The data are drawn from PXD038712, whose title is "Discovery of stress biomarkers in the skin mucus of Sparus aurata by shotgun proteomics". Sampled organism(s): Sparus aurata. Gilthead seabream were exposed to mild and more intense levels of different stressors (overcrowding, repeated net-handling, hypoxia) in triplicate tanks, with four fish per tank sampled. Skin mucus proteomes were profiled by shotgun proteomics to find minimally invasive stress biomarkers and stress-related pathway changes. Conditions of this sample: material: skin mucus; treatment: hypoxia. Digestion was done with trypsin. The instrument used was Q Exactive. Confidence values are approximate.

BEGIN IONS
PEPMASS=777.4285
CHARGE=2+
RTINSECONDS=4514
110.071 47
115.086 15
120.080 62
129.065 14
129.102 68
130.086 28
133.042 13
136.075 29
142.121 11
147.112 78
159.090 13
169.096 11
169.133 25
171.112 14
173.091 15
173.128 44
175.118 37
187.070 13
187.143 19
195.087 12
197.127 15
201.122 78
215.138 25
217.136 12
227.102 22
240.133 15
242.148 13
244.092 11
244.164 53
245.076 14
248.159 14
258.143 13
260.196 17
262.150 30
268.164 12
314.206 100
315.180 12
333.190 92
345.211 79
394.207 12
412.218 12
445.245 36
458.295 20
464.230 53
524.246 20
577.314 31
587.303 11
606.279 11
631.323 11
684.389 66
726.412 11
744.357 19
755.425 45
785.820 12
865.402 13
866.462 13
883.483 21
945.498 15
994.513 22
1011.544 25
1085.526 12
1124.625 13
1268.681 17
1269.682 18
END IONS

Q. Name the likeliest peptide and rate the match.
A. ATLGSIQQAPELPTK
Estimated probability: 99%

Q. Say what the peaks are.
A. y1 at 147.112; y2 at 248.159; y3 at 345.211; y4 at 458.295; y6 at 684.389; y7 at 755.425; y8 at 883.483; y9 at 1011.544; y10 at 1124.625; y12 at 1268.681; b2 at 173.091; y1-H2O at 129.102; y1-NH3 at 130.086; y8-NH3 at 866.462; y9-NH3 at 994.513; b3-H2O at 268.164; b5-H2O at 412.218; internal LGS-H2O at 240.133; internal LGS at 258.143; y12 13C at 1269.682

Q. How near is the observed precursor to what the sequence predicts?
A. Calculated m/z: 777.4303; error: -2.3 ppm.